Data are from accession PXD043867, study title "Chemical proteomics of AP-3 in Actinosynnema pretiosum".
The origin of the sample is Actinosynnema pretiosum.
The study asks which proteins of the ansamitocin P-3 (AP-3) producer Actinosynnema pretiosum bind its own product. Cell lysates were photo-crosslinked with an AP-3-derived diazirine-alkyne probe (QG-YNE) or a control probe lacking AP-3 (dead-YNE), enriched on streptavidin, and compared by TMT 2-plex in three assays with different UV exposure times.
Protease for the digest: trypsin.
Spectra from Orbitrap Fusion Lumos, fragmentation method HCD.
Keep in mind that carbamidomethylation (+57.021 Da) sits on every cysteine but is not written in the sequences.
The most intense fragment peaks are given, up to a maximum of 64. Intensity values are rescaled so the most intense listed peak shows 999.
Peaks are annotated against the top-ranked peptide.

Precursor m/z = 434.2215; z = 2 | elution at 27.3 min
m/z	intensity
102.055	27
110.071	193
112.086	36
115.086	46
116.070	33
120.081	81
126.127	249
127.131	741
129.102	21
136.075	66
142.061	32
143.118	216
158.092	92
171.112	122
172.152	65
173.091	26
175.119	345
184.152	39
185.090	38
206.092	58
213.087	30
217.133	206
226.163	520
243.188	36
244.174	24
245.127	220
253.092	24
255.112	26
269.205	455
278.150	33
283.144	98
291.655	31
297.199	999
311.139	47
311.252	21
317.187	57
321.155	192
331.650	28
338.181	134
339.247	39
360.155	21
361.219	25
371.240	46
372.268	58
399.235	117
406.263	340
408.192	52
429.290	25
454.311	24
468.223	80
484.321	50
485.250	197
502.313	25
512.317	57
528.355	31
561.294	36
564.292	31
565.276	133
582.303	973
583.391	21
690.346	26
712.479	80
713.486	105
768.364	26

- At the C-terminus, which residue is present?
  That is arginine (R).

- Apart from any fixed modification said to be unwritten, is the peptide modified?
  No.

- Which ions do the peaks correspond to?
  175.119 y(1) +R
338.181 y(2) +Y
485.250 y(3) +F
582.303 y(4) +P
291.655 y(4)++
768.364 y(6) +AD
171.112 b(2) +VA
158.092 y(1)-NH3
321.155 y(2)-NH3
468.223 y(3)-NH3
564.292 y(4)-H2O
565.276 y(4)-NH3
283.144 y(4)-NH3++
143.118 a(2)
360.155 int. DPF
408.192 int. PFY
112.086 R-NH3 immonium
120.081 F immonium
136.075 Y immonium

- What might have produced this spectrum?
  VADPFYR, probability 99%

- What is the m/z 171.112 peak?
  Ion b(2) is the peak at m/z 171.112: the first 2 residues (VA), charge 1+.